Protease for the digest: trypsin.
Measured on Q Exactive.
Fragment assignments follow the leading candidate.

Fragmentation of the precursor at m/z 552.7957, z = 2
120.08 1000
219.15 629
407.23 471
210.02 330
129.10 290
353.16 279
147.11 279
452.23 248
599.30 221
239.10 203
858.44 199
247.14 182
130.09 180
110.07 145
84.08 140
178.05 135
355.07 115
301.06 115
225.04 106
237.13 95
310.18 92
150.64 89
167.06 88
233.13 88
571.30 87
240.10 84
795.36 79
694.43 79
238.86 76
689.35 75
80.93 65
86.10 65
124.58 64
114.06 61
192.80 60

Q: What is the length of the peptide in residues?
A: 9 residues in total.

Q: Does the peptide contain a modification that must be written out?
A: Negative.

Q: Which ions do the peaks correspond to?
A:
  147.11 y1
  310.18 y2
  407.23 y3
  858.44 y7
  247.14 b2
  599.30 b5
  129.10 y1-H2O
  130.09 y1-NH3
  219.15 a2
  571.30 a5
  237.13 int HV
  353.16 int SQH
  452.23 int SQHV
  84.08 imm K-NH3
  110.07 imm H
  120.08 imm F

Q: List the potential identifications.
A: VFSQHVPYK, 99%

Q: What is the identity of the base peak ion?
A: The ion imm F accounts for m/z 120.08: the immonium ion of phenylalanine.

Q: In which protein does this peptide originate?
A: Uncharacterized protein (CHLRE_17g721800v5, A0A2K3CQD9), residues 99 to 107.

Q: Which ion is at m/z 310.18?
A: m/z 310.18 corresponds to y2, i.e. the last 2 residues (YK), charge 1+.

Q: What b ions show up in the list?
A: b2 and b5.